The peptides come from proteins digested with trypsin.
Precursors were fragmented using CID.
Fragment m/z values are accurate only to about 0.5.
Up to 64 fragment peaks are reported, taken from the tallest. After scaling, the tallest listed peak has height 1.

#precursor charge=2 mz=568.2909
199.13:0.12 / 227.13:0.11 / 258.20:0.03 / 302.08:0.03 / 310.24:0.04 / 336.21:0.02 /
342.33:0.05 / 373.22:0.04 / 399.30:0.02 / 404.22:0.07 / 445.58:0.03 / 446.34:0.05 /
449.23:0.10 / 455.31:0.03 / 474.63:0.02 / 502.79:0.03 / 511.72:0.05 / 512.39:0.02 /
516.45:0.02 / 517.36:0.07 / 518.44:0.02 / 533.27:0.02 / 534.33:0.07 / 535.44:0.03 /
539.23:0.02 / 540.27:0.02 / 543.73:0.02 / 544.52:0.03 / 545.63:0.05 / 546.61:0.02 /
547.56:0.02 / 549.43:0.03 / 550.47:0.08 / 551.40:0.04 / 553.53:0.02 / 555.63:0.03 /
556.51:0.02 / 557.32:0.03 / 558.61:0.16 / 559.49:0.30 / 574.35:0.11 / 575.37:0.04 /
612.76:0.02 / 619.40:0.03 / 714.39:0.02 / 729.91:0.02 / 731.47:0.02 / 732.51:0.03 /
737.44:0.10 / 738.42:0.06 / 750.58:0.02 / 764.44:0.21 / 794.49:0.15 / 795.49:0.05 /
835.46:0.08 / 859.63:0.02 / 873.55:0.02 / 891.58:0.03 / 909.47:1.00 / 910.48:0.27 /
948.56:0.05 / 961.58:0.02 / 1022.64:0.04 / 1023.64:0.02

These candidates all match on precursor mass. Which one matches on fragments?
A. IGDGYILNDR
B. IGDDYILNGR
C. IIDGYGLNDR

C fits best.

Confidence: firm, 99%
Annotation:
m/z 909.47: y8
m/z 559.49: parent-H2O²⁺
m/z 910.48: y8 isotope
m/z 794.49: y7
m/z 199.13: a2
m/z 227.13: b2
m/z 574.35: y5
m/z 737.44: y6
m/z 404.22: y3
m/z 517.36: y4
m/z 534.33: a5
m/z 738.42: y6 isotope
m/z 342.33: b3
m/z 795.49: y7 isotope
m/z 1022.64: y9
m/z 575.37: y5 isotope
m/z 619.40: b6
m/z 732.51: b7
m/z 455.31: y8²⁺
m/z 557.32: y5-NH3
m/z 518.44: y4 isotope
m/z 399.30: b4
m/z 1023.64: y9 isotope
m/z 961.58: b9